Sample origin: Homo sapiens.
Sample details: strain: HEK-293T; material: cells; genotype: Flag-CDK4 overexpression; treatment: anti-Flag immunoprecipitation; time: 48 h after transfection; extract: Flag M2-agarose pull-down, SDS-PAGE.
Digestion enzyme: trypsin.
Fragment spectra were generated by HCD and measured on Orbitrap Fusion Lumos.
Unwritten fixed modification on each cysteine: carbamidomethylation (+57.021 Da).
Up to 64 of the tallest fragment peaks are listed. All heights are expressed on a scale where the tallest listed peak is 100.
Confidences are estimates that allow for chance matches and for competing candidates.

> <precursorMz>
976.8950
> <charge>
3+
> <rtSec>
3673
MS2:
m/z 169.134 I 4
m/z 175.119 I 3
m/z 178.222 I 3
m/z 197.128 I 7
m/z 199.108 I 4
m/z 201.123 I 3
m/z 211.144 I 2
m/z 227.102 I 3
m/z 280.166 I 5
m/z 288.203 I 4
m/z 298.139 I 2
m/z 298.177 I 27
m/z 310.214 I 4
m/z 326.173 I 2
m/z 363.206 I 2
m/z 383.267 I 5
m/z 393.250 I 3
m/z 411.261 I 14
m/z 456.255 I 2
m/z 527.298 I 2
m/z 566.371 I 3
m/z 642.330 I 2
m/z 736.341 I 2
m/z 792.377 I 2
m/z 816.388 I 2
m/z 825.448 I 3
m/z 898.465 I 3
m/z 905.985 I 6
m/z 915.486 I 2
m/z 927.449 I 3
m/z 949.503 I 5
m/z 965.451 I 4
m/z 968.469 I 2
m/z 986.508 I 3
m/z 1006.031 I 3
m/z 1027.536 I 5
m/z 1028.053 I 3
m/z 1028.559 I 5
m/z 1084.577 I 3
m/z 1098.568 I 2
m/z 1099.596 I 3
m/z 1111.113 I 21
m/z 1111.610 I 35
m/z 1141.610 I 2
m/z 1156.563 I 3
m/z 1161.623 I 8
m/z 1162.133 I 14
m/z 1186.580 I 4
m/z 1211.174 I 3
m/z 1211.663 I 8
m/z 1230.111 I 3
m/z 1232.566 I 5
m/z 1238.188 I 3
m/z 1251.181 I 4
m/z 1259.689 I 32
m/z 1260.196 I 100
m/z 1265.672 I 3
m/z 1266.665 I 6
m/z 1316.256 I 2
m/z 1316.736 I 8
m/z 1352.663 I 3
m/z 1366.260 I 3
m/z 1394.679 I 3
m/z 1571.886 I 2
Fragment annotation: 175.119 is y_1, 905.985 is y_15++, 949.503 is y_16++, 1006.031 is y_17++, 1111.113 is y_19++, 1161.623 is y_20++, 1211.174 is y_21++, 1259.689 is y_22++, 1316.256 is y_23++, 199.108 is b_2, 298.177 is b_3, 411.261 is b_4, 1251.181 is y_22-NH3++, 280.166 is b_3-H2O, 393.250 is b_4-H2O, 383.267 is a_4, 310.214 is internal PVL, 1111.610 is y_19++ M+1, 1162.133 is y_20++ M+1
Best candidate: TPVLPVTPILSPSFSAQLYFRPTIQR (0.90)
Formula: C138H218N34O36; Error: +12.2 ppm; Matched intensity: 45%; Bond coverage: 10 of 25; Source protein: Phosphatidylinositol 4-phosphate 3-kinase C2 domain-containing subunit alpha (PIK3C2A, O00443); Organism: Homo sapiens; Measured neutral mass: 2927.663 Da; Stretches of unproven order: T1-P2, P8-I9, P12-Q25